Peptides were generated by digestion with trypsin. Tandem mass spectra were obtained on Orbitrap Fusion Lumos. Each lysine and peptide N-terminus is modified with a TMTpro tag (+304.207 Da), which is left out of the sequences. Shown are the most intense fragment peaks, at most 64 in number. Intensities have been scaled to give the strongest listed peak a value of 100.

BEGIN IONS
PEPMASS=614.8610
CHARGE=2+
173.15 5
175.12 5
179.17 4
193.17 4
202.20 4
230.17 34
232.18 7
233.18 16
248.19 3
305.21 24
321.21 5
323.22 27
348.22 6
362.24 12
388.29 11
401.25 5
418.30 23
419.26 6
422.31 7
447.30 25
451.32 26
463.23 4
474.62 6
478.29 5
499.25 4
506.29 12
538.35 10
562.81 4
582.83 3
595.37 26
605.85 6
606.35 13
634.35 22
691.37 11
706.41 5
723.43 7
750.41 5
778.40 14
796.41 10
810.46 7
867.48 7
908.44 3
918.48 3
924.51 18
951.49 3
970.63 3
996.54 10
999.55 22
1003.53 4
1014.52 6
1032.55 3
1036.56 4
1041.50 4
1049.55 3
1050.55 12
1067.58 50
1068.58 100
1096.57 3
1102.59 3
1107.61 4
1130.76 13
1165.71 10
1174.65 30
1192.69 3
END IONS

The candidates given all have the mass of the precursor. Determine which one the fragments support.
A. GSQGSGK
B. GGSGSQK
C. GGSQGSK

Best fit: C

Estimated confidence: secure
Peaks accounted for: 305.21 = tag ion, 362.24 = b1, 419.26 = b2, 451.32 = y1, 478.29 = a3, 506.29 = b3, 538.35 = y2, 595.37 = y3, 605.85 = prec-18^2, 606.35 = prec-17^2, 634.35 = b4, 691.37 = b5, 706.41 = y4-17, 723.43 = y4, 750.41 = a6, 778.40 = b6, 810.46 = y5, 867.48 = y6